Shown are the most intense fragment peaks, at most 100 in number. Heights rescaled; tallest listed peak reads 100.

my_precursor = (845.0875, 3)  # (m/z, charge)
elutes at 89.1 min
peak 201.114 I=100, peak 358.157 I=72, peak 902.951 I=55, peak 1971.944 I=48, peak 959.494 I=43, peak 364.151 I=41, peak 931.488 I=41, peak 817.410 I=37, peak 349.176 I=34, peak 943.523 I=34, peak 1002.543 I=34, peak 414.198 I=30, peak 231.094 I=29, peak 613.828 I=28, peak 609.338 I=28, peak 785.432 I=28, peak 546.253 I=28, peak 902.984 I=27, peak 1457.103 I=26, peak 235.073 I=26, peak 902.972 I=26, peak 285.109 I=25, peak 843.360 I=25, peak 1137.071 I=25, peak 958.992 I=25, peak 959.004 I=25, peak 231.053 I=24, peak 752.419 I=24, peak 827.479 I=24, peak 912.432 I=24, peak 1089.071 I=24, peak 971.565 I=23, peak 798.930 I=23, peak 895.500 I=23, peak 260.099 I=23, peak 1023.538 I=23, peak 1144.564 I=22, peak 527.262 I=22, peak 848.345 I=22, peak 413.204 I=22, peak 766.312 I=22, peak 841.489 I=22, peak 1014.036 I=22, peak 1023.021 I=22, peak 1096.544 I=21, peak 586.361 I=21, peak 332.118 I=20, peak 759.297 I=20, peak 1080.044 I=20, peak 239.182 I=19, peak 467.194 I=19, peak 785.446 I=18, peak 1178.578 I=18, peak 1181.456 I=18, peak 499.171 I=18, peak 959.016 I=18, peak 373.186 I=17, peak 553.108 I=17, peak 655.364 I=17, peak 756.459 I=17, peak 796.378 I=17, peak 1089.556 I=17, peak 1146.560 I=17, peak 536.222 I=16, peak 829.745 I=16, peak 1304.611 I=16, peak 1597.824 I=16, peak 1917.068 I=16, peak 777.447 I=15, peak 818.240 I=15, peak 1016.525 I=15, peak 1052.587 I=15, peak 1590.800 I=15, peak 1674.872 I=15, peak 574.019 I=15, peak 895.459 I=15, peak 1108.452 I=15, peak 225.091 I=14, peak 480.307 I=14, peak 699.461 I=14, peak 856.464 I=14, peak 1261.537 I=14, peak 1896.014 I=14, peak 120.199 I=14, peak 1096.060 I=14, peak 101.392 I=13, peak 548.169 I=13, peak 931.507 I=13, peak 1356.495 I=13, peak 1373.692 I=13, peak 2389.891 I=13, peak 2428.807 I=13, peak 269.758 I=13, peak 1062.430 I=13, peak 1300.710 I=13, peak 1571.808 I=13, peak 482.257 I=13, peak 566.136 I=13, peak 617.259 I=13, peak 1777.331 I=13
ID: DLEMQIESLTEELAYLKKNHE
Confidence: highly likely
Close rivals: n/a
Modified residues: none | Theoretical neutral mass: 2532.2418 Da | Error: -0.4 ppm | Matched intensity: 16% | Termini: one end was not made by the enzyme | Order taken from the database: D1-E3, I6-E7, S8-T10, E11-L13, Y15-L16, K18-E21
Fragment assignments:
- 527.262: y4
- 655.364: y5
- 931.507: y7
- 1002.543: y8
- 1373.692: y11
- 1674.872: y14
- 959.004: y16++
- 1023.021: y17++
- 358.157: b3
- 617.259: b5
- 613.828: y10-H2O++
- 785.432: y13-H2O++
- 1014.036: y17-H2O++
- 1080.044: y18-NH3++
- 1144.564: y19-NH3++

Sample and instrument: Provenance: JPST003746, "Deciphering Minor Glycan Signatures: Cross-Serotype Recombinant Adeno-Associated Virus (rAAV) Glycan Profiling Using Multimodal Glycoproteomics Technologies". Sample conditions: organism: adeno-associated virus (recombinant vector); material: purified recombinant AAV vector preparation. Digestion of the proteins employed Asp-N. Data acquired on timsTOF fleX MALDI-2.